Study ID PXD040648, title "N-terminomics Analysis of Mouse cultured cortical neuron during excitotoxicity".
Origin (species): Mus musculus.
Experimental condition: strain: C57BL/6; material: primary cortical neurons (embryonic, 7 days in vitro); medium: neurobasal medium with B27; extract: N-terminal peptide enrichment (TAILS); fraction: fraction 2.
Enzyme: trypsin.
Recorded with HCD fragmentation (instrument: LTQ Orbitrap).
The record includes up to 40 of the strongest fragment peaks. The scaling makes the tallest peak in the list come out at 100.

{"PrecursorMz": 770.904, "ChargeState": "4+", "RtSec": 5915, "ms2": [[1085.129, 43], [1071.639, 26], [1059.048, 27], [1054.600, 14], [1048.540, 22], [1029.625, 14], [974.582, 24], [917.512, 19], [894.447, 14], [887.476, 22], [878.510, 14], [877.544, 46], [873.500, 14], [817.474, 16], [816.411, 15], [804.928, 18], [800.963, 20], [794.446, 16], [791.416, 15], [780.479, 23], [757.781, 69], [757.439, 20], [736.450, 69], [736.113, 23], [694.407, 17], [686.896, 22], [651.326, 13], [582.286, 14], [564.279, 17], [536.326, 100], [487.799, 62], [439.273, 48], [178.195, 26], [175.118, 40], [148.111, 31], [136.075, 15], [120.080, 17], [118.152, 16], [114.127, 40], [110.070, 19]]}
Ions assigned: y1 +R 175.118; y7 780.479; y8 +P 877.544; y8++ 439.273; y9 +P 974.582; y9++ 487.799; y10 +P 1071.639; y10++ 536.326; y13++ +MGL 686.896; y15++ +SQ 794.446; y17++ +GE 887.476; y22++ 1059.048; y10-NH3 1054.600; b7-H2O 582.286
Call: SGLGVGEPGPLGGSAAGESQMGLPPPPAALRPR, 0.90
Elemental formula: C133H218N40O42S
Backbone bonds with an ion: 9 of 32
Protein match: PDZ domain-containing protein GIPC1 (Gipc1, Q9Z0G0)
Neutral mass: 3079.587 Da
Residues whose order the peaks leave open: S1-L11, G12-A16, G17-E18, S19-Q20, M21-L23, P27-P32